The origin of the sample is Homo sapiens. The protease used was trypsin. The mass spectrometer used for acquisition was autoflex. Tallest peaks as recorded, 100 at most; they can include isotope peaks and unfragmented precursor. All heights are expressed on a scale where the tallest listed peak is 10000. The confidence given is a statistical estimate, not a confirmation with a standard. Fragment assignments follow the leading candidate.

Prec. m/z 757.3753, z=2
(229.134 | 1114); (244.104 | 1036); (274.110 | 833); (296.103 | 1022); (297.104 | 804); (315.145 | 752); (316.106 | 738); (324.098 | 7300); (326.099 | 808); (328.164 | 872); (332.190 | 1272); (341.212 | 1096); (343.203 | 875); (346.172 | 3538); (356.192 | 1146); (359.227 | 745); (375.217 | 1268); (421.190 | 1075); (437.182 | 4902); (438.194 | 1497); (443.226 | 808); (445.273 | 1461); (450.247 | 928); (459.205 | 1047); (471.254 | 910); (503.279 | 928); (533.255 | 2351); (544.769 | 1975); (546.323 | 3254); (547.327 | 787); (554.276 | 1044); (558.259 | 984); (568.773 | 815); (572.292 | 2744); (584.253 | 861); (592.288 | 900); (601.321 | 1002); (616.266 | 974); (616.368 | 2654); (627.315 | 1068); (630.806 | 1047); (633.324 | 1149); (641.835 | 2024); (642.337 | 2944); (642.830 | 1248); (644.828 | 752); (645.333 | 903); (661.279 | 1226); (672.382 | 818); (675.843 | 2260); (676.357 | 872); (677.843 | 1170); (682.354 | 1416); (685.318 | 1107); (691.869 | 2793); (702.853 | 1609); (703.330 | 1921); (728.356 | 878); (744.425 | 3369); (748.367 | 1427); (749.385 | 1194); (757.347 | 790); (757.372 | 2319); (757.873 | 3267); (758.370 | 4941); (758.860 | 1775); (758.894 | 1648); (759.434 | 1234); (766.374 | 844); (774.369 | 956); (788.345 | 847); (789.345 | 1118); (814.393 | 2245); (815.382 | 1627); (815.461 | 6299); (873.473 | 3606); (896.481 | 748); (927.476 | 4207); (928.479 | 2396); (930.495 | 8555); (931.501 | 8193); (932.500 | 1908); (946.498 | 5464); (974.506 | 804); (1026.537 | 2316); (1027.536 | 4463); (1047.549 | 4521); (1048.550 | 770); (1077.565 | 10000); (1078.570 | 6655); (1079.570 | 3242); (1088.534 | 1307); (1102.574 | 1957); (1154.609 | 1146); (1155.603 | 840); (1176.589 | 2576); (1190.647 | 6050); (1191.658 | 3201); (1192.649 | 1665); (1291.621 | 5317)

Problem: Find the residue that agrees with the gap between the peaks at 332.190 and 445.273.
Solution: Peak-to-peak difference 113.083; matches leucine or isoleucine (L/I), residue mass 113.084.

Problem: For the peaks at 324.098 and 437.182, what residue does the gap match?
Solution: Gap 113.084: leucine or isoleucine (L/I), residue mass 113.084.

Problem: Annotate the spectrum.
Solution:
| m/z | ion |
|---|---|
| 332.190 | y3 +ANK |
| 445.273 | y4 +L |
| 546.323 | y5 +T |
| 759.434 | y7 +NV |
| 873.473 | y8 +N |
| 930.495 | y9 +G |
| 1077.565 | y10 +F |
| 1190.647 | y11 +L |
| 675.843 | y12^2 +C[Carbamidomethyl] |
| 324.098 | b2 +YC[Carbamidomethyl] |
| 437.182 | b3 +L |
| 584.253 | b4 +F |
| 296.103 | a2 |
| 748.367 | prec-18^2 |
| 757.372 | prec^2 |
| 421.190 | int C[Carbamidomethyl]LF |
| 547.327 | y5 iso1 |
| 757.873 | prec^2 iso1 |
| 758.370 | prec^2 iso2 |
| 931.501 | y9 iso1 |
| 932.500 | y9 iso2 |
| 1078.570 | y10 iso1 |
| 1079.570 | y10 iso2 |
| 1191.658 | y11 iso1 |

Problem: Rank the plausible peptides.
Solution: YC[Carbamidomethyl]LFGNNVTLANK - 99%

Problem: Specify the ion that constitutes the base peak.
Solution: At m/z 1077.565: y10, corresponding to the last 10 residues (FGNNVTLANK), charge 1+.

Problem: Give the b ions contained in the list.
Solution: b2, b3 and b4.

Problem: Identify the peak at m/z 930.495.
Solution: The signal at m/z 930.495 corresponds to y9, namely the last 9 residues (GNNVTLANK), charge 1+.